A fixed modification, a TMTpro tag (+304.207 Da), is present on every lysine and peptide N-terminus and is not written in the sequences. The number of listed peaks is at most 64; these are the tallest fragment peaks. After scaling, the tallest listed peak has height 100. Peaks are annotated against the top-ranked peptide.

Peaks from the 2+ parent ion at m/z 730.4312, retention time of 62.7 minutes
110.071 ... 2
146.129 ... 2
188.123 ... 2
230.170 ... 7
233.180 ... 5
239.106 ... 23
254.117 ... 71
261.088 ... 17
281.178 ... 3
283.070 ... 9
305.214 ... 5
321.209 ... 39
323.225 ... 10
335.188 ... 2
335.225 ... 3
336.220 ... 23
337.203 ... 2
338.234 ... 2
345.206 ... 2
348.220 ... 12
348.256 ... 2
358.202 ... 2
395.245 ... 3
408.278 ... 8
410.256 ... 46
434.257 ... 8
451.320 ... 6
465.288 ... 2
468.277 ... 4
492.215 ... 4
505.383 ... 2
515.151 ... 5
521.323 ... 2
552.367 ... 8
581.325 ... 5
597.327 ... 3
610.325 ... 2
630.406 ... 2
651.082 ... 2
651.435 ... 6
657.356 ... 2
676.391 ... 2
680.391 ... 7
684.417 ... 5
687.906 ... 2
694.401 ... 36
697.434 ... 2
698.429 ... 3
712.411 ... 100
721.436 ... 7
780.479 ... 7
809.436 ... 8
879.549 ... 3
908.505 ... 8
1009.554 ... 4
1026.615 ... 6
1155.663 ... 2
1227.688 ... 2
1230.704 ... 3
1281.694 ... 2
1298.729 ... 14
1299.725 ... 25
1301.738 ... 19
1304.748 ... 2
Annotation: tag ion 305.214; b1 434.257; y1 451.320; y2 552.367; b2 581.325; y3 651.435; b3 680.391; precursor-18^2+ 721.436; y4 780.479; b4 809.436; y5 879.549; b5 908.505; b6 1009.554; y6 1026.615
ID: EFVEVTK (prob. 0.90)
Molecular formula: C55[13C]14H112N10[15N]4O19
Calculated monoisotopic mass: 1458.8579 Da
Mass error: -6.9 ppm
Bond coverage: 6 of 6
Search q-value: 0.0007
Protein match: Albumin (ALB, P02769)
Observed mass: 1458.848 Da
Specificity: one end was not made by the enzyme
Residues whose order the peaks leave open: none

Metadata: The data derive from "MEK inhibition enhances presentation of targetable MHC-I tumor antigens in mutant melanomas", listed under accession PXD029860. The sample material stems from Homo sapiens. Sample details: strain: IPC-298; material: melanoma cells. The protein sample was treated with trypsin for digestion. The measurements used Orbitrap Exploris 480 as the mass spectrometer and HCD for fragmentation.